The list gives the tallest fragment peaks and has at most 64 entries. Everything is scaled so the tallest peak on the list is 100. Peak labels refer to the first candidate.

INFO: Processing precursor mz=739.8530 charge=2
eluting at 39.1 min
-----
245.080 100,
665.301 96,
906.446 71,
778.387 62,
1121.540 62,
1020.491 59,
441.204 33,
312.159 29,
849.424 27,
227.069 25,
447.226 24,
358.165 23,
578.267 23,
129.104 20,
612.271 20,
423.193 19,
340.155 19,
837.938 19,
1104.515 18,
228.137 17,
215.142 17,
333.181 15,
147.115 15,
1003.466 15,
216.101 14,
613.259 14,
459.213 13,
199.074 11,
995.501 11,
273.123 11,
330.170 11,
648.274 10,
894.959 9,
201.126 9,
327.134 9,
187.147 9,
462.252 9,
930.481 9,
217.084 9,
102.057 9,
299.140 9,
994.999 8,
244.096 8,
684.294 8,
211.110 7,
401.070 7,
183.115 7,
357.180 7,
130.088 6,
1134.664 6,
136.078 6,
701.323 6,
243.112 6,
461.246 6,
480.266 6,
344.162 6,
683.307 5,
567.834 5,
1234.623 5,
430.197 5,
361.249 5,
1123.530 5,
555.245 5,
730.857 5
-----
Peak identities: y1 +K 147.115, y3 +GE 333.181, y4 +N 447.226, y5 +M 578.267, y6 +S 665.301, y7 +I 778.387, y8 +A 849.424, y9 +G 906.446, y10 +N 1020.491, y11 +T 1121.540, y12 +I 1234.623, b2 +ED 245.080, b3 +I 358.165, b4 +T 459.213, b7 +NGA 701.323, y1-H2O 129.104, y1-NH3 130.088, y4-NH3 430.197, y6-NH3 648.274, y10-NH3 1003.466, y11-NH3 1104.515, b2-H2O 227.069, b3-H2O 340.155, b4-H2O 441.204, b5-H2O 555.245, b6-H2O 612.271, b6-NH3 613.259, b7-H2O 683.307, b7-NH3 684.294, a1 102.057, a2 217.084, a3 330.170, IS-H2O internal 183.115, IT-CO internal 187.147, IS internal 201.126, IT internal 215.142, TN internal 216.101, NGA internal 243.112, TNG internal 273.123, TNGA internal 344.162
Peptide: EDITNGAISMNGEK
Confidence in the match: very high, 99%
Mods: none
Chemical formula: C59H99N17O25S
Error: +13.2 ppm
Share of listed intensity explained: 80%
Bond coverage: 11 of 13
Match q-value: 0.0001
Source protein: Tyrosine--tRNA ligase (tyrS, A0AAW9JQI6)
Organism: Carnobacterium maltaromaticum
Order not fixed by the main ion series: E1-D2, G12-E13

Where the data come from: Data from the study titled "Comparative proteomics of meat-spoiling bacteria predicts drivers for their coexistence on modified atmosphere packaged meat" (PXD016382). Sample conditions: material: bacterial cells; medium: meat simulation medium; time: exponential growth phase. Protease used: trypsin. Mass spectrometer: Q Exactive HF-X. Fragmentation method: HCD.